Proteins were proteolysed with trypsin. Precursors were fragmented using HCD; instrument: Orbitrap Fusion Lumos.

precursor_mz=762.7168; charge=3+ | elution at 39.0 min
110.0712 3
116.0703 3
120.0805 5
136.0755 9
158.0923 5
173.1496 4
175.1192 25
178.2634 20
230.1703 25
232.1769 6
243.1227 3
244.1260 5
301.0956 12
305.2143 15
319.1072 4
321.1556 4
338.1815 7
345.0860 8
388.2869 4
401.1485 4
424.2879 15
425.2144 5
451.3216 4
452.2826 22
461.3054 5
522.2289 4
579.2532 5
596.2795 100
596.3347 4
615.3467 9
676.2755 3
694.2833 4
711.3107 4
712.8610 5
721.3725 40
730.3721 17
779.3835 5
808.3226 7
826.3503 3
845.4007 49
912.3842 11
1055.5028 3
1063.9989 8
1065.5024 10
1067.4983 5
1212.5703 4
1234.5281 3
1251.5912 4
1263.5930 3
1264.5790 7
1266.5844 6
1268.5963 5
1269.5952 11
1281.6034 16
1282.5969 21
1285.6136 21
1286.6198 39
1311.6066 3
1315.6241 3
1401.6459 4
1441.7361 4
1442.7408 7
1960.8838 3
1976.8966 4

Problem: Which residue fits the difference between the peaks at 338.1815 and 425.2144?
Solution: The residue mass of serine (S) is 87.0320, which matches the gap of 87.0329.

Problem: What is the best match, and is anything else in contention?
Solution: [+304.2071]-FYDDPK[+304.2071]SNDGNSYR [99%]

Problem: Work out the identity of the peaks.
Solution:
y1: 175.1192
y2: 338.1815
y3: 425.2144
y5: 596.2795
y6: 711.3107
y8: 912.3842
y10: 1441.7361
y10²⁺: 721.3725
b1: 452.2826
b2: 615.3467
b3: 730.3721
b4: 845.4007
y1-NH3: 158.0923
y2-NH3: 321.1556
y4-NH3: 522.2289
y5-NH3: 579.2532
y6-NH3: 694.2833
y7-NH3: 808.3226
y10-NH3²⁺: 712.8610
a1: 424.2879
immonium F: 120.0805
immonium Y: 136.0755
tag ion: 305.2143
y10+i: 1442.7408

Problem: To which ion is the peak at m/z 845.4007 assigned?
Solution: The ion observed at m/z 845.4007 is b4. It represents the first 4 residues (FYDD), charge 1+.

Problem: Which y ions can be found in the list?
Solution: y1, y2, y3, y5, y6, y8 and y10.